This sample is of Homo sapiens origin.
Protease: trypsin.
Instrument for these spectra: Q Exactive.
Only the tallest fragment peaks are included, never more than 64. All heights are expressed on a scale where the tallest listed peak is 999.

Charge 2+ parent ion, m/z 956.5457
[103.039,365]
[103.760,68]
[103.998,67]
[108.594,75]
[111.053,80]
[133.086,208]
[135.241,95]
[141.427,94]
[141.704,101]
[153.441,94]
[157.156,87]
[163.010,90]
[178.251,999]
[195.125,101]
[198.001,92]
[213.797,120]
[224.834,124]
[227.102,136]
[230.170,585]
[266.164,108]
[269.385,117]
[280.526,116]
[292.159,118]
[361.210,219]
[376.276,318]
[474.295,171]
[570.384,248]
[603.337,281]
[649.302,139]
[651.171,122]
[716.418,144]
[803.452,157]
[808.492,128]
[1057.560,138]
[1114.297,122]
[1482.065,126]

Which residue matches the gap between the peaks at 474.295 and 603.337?
With a residue mass of 129.043, glutamate (E) matches the gap of 129.042.

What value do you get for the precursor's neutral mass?
That works out to 1911.077 Da: (m/z − 1.00728) × 2.

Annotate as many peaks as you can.
376.276: y1+ +K[TMT6plex]; 570.384: y3+ +PP; 361.210: b1+ +[TMT6plex]-M; 474.295: b2+ +L; 603.337: b3+ +E; 716.418: b4+ +L; 803.452: b5+ +S; 230.170: tag ion

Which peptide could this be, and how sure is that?
[TMT6plex]-MLELSAPELEPPK[TMT6plex]
Probability correct: 0.99
Also possible: nothing close

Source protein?
Proprotein convertase subtilisin/kexin type 6 (PCSK6, P29122), residues 649 to 661.

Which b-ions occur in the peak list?
b1, b2, b3, b4 and b5.

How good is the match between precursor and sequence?
The deviation from the calculated m/z of 956.5469 is -1.3 ppm.

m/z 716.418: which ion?
The signal at m/z 716.418 corresponds to b4+, namely the first 4 residues (MLEL), charge 1+.